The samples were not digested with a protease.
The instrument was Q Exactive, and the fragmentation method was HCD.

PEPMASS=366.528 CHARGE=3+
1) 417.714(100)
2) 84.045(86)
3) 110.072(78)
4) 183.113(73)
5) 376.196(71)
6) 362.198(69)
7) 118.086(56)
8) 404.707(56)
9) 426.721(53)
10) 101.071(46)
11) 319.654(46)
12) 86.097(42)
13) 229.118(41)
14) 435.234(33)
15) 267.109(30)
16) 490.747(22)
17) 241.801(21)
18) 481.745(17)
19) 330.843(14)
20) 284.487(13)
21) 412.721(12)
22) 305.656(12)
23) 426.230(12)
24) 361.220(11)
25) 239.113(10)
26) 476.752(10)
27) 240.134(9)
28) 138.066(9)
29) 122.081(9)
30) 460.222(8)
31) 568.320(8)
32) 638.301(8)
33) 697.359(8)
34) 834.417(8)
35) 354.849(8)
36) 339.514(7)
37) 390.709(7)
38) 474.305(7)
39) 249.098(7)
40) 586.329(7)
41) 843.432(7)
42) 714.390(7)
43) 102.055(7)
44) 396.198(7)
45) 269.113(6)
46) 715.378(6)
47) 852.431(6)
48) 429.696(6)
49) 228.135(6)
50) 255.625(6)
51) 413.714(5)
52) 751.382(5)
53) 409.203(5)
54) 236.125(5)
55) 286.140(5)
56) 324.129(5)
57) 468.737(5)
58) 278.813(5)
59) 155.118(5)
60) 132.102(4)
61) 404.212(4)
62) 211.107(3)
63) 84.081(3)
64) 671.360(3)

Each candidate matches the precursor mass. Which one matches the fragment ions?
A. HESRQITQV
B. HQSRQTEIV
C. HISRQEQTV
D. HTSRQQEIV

The peptide is HESRQITQV (A).

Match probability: 99%
Fragment annotation: 417.714 = b7-H2O++, 84.045 = imm. E-H2O, 110.072 = imm. H, 376.196 = b6++, 118.086 = y1, 426.721 = b7++, 101.071 = imm. Q, 319.654 = b5++, 86.097 = imm. L/I, 229.118 = y2-NH3, 267.109 = b2, 490.747 = b8++, 481.745 = b8-H2O++, 239.113 = a2, 638.301 = b5, 834.417 = b7-H2O, 249.098 = b2-H2O, 102.055 = imm. E, 852.431 = b7, 228.135 = y2-H2O, 255.625 = b4++, 751.382 = b6